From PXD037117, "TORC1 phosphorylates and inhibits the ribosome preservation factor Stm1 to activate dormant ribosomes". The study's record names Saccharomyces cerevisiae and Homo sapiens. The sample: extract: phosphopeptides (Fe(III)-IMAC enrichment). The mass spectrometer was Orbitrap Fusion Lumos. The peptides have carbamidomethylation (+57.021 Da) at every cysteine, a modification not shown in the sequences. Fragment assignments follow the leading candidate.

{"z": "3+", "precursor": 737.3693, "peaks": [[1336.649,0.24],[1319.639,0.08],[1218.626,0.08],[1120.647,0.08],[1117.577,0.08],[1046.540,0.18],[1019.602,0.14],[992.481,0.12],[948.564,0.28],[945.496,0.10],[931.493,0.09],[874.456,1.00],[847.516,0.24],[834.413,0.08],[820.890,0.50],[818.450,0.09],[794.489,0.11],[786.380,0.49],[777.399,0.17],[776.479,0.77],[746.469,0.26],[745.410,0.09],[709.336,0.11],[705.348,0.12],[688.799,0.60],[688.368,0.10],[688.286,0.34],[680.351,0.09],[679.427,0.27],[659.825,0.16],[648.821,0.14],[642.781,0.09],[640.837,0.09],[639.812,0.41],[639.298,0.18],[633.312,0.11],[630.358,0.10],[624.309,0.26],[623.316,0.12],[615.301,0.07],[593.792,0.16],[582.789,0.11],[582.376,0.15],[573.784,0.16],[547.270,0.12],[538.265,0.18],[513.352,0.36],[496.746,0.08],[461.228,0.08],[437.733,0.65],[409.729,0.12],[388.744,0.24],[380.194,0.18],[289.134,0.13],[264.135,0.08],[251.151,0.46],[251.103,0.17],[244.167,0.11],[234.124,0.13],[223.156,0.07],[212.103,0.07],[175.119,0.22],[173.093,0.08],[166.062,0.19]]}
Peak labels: 874.456 [y7] | 776.479 [y7-H3PO4] | 437.733 [y7²⁺] | 251.151 [b2] | 513.352 [y4] | 948.564 [y9-H3PO4] | 679.427 [y6-H3PO4] | 624.309 [b12-H2O²⁺] | 847.516 [y8-H3PO4] | 388.744 [y7-H3PO4²⁺] | 1336.649 [b13] | 175.119 [y1] | 538.265 [b10-H2O²⁺] | 380.194 [b3] | 1046.540 [y9] | 777.399 [y6] | 573.784 [b11-H2O²⁺] | 659.825 [b13-H2O²⁺] | 582.376 [y5-H3PO4] | 1019.602 [y10-H3PO4] | 547.270 [b10²⁺] | 623.316 [b5] | 992.481 [b9] | 582.789 [b11²⁺] | 633.312 [b12²⁺] | 945.496 [y8] | 931.493 [y18-H3PO4²⁺] | 680.351 [y5] | 745.410 [y15-H3PO4²⁺] | 1218.626 [y11] | 461.228 [b8²⁺] | 1120.647 [y11-H3PO4] | 173.093 [int(AT)] | 496.746 [b9²⁺] | 1319.639 [b13-NH3] | 1117.577 [y10] | 834.413 [b7] | 212.103 [int(PN)] | 223.156 [a2]
Peptide: IHEKDPNSATATAPPS(+79.97)PLKR 0.99
Modified residues: phosphorylation on S16; Calculated monoisotopic mass: 2209.0892 Da; Order not fixed by the main ion series: I1-H2, K4-D5, P6-N7, P17-K19